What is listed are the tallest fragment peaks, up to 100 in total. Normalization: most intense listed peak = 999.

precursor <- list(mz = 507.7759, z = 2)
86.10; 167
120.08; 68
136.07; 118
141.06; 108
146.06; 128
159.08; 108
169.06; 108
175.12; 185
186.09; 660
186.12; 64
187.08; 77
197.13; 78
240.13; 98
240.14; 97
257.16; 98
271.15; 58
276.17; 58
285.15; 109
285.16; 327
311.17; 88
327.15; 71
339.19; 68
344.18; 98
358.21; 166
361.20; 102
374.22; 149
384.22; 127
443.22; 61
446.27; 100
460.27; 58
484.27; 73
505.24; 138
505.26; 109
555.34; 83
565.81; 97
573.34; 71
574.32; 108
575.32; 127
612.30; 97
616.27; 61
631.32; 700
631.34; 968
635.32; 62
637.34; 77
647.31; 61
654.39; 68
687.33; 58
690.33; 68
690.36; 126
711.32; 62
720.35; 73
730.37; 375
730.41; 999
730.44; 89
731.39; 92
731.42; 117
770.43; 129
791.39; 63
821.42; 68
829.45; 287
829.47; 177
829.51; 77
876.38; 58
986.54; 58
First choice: ANVVGNVWR - confident
Modifications: none
Precursor error: -3.4 ppm
Protein: Mannosyl-oligosaccharide glucosidase (MOGS, Q13724)
Location: 789-797
Organism: Homo sapiens
Precursor neutral mass: 1013.537 Da
Labelled peaks:
730.41	y6
631.34	y5
186.09	b2
285.16	b3
175.12	y1
829.47	y7
384.22	b4
169.06	b2-NH3
574.32	y4
361.20	y2
257.16	a3
344.18	y2-NH3
637.34	b7-NH3
460.27	y3

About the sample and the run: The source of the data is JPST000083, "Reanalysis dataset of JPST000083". Species of origin: Homo sapiens. Recorded for this sample: strain: 414C2 induced pluripotent stem cell line; material: cells. The enzyme used for digestion was trypsin. Acquisition was done on TripleTOF 5600.